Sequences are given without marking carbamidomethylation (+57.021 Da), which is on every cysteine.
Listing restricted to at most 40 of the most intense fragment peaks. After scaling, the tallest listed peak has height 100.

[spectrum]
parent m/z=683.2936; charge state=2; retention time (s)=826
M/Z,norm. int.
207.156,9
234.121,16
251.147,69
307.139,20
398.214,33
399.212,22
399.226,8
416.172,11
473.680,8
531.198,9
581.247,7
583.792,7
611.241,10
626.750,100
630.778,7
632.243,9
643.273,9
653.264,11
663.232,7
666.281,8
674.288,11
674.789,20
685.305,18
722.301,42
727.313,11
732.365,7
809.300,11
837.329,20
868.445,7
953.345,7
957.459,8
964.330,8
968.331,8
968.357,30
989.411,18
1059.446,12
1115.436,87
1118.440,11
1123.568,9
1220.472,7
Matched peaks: 251.147: b2 | 307.139: y2 | 398.214: b3 | 416.172: int HFM | 531.198: int HFMD | 626.750: y10^2+ | 674.288: p-H2O^2+ | 722.301: y6 | 727.313: b6-H2O | 837.329: y7 | 1059.446: b9 | 1115.436: y9
Leading candidate: LHFMDTENACK
Certainty: 99%
Alternative assignments: none
Modified residues: only the fixed ones; Monoisotopic mass: 1364.5853 Da; Cleavages seen: 6 of 10; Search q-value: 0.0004; Observed mass: 1364.573 Da; Stretches of unproven order: T6-A9, C10-K11

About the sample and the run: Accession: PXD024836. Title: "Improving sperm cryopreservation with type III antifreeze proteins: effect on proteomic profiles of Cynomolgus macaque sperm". Sample details: organism: Macaca fascicularis; material: sperm. The peptides result from digestion with trypsin. Mass spectrometer: timsTOF Pro.